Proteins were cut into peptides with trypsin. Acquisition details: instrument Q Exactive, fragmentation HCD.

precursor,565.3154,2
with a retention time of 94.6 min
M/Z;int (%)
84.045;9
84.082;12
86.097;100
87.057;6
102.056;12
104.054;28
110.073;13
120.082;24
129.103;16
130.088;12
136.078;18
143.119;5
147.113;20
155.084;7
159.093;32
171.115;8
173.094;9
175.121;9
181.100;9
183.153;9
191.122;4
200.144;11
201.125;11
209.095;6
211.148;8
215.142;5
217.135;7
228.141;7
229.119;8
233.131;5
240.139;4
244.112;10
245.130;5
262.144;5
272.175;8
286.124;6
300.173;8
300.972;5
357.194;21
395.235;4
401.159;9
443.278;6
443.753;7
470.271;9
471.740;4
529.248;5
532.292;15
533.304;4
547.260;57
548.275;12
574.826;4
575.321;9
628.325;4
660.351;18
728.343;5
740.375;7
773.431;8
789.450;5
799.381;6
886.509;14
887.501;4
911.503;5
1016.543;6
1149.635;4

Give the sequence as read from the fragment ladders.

The 2+ precursor at m/z 565.3154 corresponds to a neutral mass of 1128.616 Da.

y ladder, read from the C-terminal end, beginning with water plus a proton (19.018):
y1 147.113: +128.095 = K
y2 262.144: +115.031 = D
y? 547.260: +285.116 = a gap (residues unknown)
y? 660.351: +113.091 = L/I
y? 773.431: +113.080 = L/I
y? 1016.543: +243.112 = possibly D + K, or G + W (order not shown)
From the final y ion to the full peptide (MH+): 113.08 = L/I

b series, read from the N-terminus, starting from a proton (1.007):
b2 171.115: +170.108 = possibly A + V, or G + L/I (order not shown)
b3 357.194: +186.079 = W
b4 470.271: +113.077 = L/I

Given the precursor mass, the b ion at 171.115 and the y ion at 1016.543 break bonds that are 57.03 apart: G

Combined: LGWLL{285.116}DK. These steps give only the mass of each gap. I and L are not distinguished.

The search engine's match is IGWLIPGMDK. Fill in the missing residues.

PGM weighs 285.115, for the gap of 285.116.
Its calculated mass is 1128.600 Da, and the precursor gives 1128.616.

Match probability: 99%
Peak labels: 84.082 [imm. K-NH3]; 86.097 [imm. L/I]; 104.054 [imm. M]; 129.103 [y(1)-H2O]; 130.088 [y(1)-NH3]; 143.119 [a(2)]; 147.113 [y(1)]; 155.084 [int(PG)]; 159.093 [imm. W]; 171.115 [b(2)]; 211.148 [int(IP)]; 244.112 [int(GW)]; 262.144 [y(2)]; 286.124 [int(PGM)]; 300.173 [int(WL)]; 357.194 [b(3)]; 470.271 [b(4)]; 471.740 [y(8)-NH3++]; 529.248 [y(5)-H2O]; 547.260 [y(5)]; 660.351 [y(6)]; 773.431 [y(7)]; 1016.543 [y(9)]